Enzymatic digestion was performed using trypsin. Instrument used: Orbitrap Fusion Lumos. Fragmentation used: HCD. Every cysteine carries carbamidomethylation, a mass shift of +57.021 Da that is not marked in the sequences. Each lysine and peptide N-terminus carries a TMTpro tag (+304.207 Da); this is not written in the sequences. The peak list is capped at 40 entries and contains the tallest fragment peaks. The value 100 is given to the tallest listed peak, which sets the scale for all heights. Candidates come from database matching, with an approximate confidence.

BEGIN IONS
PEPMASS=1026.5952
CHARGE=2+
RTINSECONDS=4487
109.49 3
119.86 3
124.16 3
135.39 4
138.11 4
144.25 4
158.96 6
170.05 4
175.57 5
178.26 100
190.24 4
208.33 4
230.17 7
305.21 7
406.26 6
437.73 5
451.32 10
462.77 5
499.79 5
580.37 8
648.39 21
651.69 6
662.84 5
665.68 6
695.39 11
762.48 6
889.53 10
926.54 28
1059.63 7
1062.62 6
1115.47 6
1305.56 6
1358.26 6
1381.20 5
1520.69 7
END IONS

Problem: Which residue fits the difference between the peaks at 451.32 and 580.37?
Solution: Gap 129.05: glutamate (E), residue mass 129.04.

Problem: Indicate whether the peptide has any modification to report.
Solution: None.

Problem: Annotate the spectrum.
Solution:
ion	m/z
intact tag	305.21
b1	406.26
y1	451.32
y2	580.37
b3	648.39
y3	695.39
b5	889.53
b7	1059.63

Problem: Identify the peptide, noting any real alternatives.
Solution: TIEIQAVNALDEK
Reliability: 99%
Next best: none found

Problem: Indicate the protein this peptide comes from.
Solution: Leucine zipper transcription factor-like protein 1 (Lztfl1, Q9JHQ5), residues 170 to 182.

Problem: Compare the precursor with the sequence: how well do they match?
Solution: Theory gives m/z 1026.5953; the error is then -0.1 ppm.

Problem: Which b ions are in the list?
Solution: b1, b3, b5 and b7.